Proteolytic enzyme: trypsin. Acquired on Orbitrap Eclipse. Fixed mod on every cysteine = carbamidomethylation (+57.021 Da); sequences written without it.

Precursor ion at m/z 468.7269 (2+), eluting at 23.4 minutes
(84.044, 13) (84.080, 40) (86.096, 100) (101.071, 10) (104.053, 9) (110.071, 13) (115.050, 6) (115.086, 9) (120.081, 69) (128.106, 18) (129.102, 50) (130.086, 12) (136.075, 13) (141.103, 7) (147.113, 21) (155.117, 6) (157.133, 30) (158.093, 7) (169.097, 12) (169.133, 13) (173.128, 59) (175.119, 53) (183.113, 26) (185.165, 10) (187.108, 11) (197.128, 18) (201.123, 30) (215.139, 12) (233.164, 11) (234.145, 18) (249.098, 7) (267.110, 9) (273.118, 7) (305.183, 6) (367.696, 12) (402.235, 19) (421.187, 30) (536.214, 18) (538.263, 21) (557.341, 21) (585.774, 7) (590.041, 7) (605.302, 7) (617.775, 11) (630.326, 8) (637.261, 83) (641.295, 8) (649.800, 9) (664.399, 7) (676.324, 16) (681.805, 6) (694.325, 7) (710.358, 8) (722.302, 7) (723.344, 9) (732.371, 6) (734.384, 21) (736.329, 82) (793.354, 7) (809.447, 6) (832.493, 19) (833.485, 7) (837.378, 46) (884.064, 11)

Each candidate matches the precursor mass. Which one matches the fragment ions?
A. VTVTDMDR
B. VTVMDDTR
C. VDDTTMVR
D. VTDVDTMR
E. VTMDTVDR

A, VTVTDMDR. Series b and y, matched ions: 7 for A, 5 for B, 2 for C, 4 for D and 4 for E.

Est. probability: 99%
Fragment annotation: 104.053 -> imm(M); 158.093 -> y1-NH3; 173.128 -> a2; 175.119 -> y1; 183.113 -> b2-H2O; 201.123 -> b2; 273.118 -> y2-NH3; 421.187 -> y3; 536.214 -> y4; 637.261 -> y5; 736.329 -> y6; 837.378 -> y7